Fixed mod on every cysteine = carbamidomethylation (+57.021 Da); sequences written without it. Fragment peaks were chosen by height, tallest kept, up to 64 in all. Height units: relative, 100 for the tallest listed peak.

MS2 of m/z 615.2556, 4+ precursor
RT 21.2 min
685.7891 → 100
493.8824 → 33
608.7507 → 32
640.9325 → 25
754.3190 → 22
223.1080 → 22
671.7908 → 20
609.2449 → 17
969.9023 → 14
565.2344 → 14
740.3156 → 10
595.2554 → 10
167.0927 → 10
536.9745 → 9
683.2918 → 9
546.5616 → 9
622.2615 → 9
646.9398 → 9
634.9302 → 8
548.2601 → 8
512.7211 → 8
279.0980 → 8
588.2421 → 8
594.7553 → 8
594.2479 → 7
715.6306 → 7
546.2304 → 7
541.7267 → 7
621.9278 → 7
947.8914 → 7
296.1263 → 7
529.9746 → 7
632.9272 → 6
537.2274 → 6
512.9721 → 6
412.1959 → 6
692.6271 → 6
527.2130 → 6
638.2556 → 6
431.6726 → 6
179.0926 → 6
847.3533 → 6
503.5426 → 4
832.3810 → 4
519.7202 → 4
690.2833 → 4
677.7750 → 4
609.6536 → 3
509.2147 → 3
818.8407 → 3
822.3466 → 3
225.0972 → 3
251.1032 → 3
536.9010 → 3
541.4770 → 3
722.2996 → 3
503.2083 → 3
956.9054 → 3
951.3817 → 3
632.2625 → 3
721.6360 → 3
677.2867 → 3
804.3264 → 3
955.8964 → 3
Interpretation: CDNCRRPGAEPGHEGSTGHSYN
Conf.: 90%
Alternatives: none in contention
Mods: only the fixed ones
Elemental formula: C96H144N36O37S2
Theoretical neutral mass: 2456.9935 Da
Mass error: -0.1 ppm
Matched intensity: 49%
Bond coverage: 10 of 21
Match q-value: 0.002
Order not shown by the fragments: C1-R6, P7-E10, P11-G12, T17-G18, Y21-N22
Annotation: 685.7891 (b12 2+); 608.7507 (b10 2+); 754.3190 (b13 2+); 223.1080 (int SY-CO); 969.9023 (b18 2+); 565.2344 (b15 3+); 546.5616 (b14 3+ isotope); 646.9398 (b18 3+); 279.0980 (y2-NH3); 594.2479 (b16 3+); 546.2304 (b14 3+); 296.1263 (y2); 692.6271 (b19 3+); 431.6726 (b6 2+); 847.3533 (b15 2+); 503.5426 (b13 3+ isotope); 677.7750 (y13-NH3 2+); 818.8407 (b14 2+); 822.3466 (y8); 225.0972 (int HS); 251.1032 (int SY); 503.2083 (b13 3+); 951.3817 (y9); 721.6360 (b20 3+); 804.3264 (y8-H2O)

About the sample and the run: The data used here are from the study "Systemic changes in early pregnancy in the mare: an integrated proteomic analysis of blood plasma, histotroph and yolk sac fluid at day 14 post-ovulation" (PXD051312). The sample was obtained from Equus caballus. Cleavage enzyme: trypsin. The data were collected using HCD fragmentation.